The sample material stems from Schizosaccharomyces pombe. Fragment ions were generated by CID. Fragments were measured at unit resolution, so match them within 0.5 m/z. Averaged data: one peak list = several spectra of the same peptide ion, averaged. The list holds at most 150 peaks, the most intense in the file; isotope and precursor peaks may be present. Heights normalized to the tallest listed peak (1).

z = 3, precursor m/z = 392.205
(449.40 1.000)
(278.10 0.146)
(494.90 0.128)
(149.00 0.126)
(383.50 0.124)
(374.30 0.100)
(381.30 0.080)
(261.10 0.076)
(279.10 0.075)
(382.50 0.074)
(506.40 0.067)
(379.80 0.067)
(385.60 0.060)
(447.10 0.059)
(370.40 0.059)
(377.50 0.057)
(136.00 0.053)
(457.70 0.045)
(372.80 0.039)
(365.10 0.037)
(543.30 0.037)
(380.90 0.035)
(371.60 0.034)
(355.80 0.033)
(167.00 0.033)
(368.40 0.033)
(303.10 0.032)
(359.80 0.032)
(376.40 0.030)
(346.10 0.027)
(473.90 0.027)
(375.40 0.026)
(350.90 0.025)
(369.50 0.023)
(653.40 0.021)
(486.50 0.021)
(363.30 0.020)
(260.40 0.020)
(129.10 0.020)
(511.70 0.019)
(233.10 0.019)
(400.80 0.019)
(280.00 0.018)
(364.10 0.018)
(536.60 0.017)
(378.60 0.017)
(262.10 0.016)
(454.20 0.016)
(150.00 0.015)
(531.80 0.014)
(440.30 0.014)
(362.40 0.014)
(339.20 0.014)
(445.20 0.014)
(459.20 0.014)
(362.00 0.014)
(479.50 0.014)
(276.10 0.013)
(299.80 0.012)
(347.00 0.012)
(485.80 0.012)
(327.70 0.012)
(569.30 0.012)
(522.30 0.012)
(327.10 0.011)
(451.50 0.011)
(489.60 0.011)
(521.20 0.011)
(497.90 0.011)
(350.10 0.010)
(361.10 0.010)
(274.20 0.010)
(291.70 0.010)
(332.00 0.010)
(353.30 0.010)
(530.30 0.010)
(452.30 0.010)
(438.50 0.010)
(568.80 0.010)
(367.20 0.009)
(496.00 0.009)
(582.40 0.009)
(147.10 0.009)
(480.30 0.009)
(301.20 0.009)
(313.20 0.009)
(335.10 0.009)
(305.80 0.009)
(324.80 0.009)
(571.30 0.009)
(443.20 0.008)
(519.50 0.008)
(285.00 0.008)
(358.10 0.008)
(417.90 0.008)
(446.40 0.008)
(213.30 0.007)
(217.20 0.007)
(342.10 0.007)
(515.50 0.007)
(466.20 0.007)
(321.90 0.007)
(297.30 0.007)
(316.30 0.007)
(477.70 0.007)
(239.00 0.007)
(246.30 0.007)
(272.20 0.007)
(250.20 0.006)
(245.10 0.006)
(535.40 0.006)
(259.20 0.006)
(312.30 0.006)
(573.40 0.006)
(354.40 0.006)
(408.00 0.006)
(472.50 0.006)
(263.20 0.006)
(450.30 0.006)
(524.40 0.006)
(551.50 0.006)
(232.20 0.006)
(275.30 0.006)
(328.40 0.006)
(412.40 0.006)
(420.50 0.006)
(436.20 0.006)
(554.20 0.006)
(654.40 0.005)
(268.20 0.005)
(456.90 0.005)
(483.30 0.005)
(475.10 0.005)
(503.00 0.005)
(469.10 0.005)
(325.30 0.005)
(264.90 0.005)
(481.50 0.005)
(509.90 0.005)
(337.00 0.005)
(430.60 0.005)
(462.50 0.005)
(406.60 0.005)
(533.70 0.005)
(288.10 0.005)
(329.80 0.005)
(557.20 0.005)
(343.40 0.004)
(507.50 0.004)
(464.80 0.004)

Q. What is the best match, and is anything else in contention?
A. {"YNPFAHANLK": 0.99}

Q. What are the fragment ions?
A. 261.10 b2-NH3, 278.10 b2, 374.30 y3, 375.40 y3 M+1, 449.40 y8++, 653.40 y6, 654.40 y6 M+1